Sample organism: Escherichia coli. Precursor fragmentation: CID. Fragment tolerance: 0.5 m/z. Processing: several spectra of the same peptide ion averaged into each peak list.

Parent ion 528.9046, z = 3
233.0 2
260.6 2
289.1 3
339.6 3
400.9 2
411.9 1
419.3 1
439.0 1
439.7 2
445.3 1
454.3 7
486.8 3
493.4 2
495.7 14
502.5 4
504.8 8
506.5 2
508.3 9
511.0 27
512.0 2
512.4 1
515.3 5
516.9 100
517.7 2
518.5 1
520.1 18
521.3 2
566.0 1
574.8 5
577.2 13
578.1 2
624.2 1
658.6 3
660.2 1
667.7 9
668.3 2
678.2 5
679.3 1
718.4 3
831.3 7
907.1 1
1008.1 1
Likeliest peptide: MTSVGSQDTTGPM[Oxidation]TR - highly likely
Chemical formula: C61H105N19O26S2 | Theoretical neutral mass: 1583.6920 Da | Explained intensity: 33% | Bonds covered: 4 of 14 | Organism: Escherichia coli | Stretches of unproven order: M1-T2, S3-T9, P12-R15
Assignments:
- b(2), 233.0
- y(4)²⁺, 260.6
- y(5)²⁺, 289.1
- y(6)²⁺, 339.6
- b(9)²⁺, 454.3
- b(10)-H2O²⁺, 495.7
- b(10)²⁺, 504.8
- y(4), 520.1
- y(11)-H2O²⁺, 574.8
- y(5), 577.2
- y(5)+i, 578.1
- y(13)-H2O²⁺, 667.7
- y(6), 678.2
- y(6)+i, 679.3
- y(14)-H2O²⁺, 718.4